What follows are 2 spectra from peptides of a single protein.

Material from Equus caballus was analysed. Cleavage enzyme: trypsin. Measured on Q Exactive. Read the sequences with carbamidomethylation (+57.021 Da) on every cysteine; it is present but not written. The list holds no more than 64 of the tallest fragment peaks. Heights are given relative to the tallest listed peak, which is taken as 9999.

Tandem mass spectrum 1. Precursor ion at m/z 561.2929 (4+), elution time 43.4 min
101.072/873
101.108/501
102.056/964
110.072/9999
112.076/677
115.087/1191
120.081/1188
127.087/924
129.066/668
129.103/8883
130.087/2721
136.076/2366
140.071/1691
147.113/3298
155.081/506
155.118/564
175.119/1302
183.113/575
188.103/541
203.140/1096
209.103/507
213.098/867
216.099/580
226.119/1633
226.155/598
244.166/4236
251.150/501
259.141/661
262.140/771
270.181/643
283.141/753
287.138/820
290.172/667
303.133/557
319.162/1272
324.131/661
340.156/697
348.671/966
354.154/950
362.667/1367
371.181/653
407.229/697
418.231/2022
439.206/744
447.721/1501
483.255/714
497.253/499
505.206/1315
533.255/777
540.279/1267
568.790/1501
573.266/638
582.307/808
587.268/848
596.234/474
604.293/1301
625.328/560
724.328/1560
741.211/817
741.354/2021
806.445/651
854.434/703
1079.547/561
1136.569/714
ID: KAEEEHLGVLGPQLHADVGDK
ID confidence: 0.99
Peak annotations:
101.072/873 immonium Q
101.108/501 a1
102.056/964 immonium E
110.072/9999 immonium H
112.076/677 unassigned
115.087/1191 unassigned
120.081/1188 unassigned
127.087/924 internal GP-CO
129.066/668 unassigned
129.103/8883 y1-H2O
130.087/2721 y1-NH3
136.076/2366 unassigned
140.071/1691 unassigned
147.113/3298 y1
155.081/506 internal GP
155.118/564 unassigned
175.119/1302 unassigned
183.113/575 b2-NH3
188.103/541 unassigned
203.140/1096 unassigned
209.103/507 internal HA
213.098/867 unassigned
216.099/580 unassigned
226.119/1633 internal PQ
226.155/598 unassigned
244.166/4236 unassigned
251.150/501 internal HL
259.141/661 unassigned
262.140/771 y2
270.181/643 internal LGV
283.141/753 internal GPQ
287.138/820 unassigned
290.172/667 unassigned
303.133/557 unassigned
319.162/1272 y3
324.131/661 internal HAD
340.156/697 unassigned
348.671/966 unassigned
354.154/950 b6-NH3++
362.667/1367 b6++
371.181/653 y7++
407.229/697 unassigned
418.231/2022 y4
439.206/744 b8-NH3++
447.721/1501 b8++
483.255/714 unassigned
497.253/499 b9++
505.206/1315 unassigned
533.255/777 y5
540.279/1267 y10++
568.790/1501 y11++
573.266/638 unassigned
582.307/808 b11++
587.268/848 b5
596.234/474 unassigned
604.293/1301 y6
625.328/560 y12++
724.328/1560 b6
741.211/817 unassigned
741.354/2021 y7
806.445/651 unassigned
854.434/703 y8
1079.547/561 y10
1136.569/714 y11

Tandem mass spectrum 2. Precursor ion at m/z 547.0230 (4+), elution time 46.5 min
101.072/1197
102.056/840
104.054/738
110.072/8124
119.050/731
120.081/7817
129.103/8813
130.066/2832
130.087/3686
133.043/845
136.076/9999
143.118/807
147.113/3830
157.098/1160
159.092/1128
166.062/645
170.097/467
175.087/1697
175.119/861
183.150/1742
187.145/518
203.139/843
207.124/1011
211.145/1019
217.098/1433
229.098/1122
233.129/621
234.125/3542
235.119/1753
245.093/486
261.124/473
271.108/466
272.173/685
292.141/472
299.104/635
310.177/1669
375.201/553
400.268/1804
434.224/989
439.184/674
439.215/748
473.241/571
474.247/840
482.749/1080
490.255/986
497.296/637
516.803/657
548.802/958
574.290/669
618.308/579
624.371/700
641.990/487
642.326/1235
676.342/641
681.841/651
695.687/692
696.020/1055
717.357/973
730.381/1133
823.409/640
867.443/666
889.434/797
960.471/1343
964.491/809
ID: NFASRPYTFHPHGVTYYK
ID confidence: 0.99
Peak annotations:
101.072/1197 unassigned
102.056/840 unassigned
104.054/738 unassigned
110.072/8124 immonium H
119.050/731 unassigned
120.081/7817 immonium F
129.103/8813 y1-H2O
130.066/2832 unassigned
130.087/3686 y1-NH3
133.043/845 unassigned
136.076/9999 immonium Y
143.118/807 unassigned
147.113/3830 y1
157.098/1160 internal GV
159.092/1128 unassigned
166.062/645 unassigned
170.097/467 unassigned
175.087/1697 unassigned
175.119/861 unassigned
183.150/1742 unassigned
187.145/518 unassigned
203.139/843 unassigned
207.124/1011 internal HP-CO
211.145/1019 unassigned
217.098/1433 unassigned
229.098/1122 unassigned
233.129/621 internal PY-CO
234.125/3542 a2
235.119/1753 internal HP
245.093/486 b2-NH3
261.124/473 internal PY
271.108/466 unassigned
272.173/685 unassigned
292.141/472 internal PHG
299.104/635 unassigned
310.177/1669 y2
375.201/553 unassigned
400.268/1804 unassigned
434.224/989 y7++
439.184/674 unassigned
439.215/748 unassigned
473.241/571 y3
474.247/840 unassigned
482.749/1080 y8++
490.255/986 unassigned
497.296/637 unassigned
516.803/657 unassigned
548.802/958 unassigned
574.290/669 y4
618.308/579 y15+++
624.371/700 unassigned
641.990/487 y16+++
642.326/1235 unassigned
676.342/641 unassigned
681.841/651 unassigned
695.687/692 unassigned
696.020/1055 unassigned
717.357/973 unassigned
730.381/1133 y6
823.409/640 unassigned
867.443/666 y7
889.434/797 unassigned
960.471/1343 unassigned
964.491/809 y8

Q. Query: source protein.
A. Ceruloplasmin (CP, F6PQ46).

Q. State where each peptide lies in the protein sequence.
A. NFASRPYTFHPHGVTYYK (110-127), KAEEEHLGVLGPQLHADVGDK (799-819).

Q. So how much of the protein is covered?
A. Coverage by residue: 39 of 1066 (4%).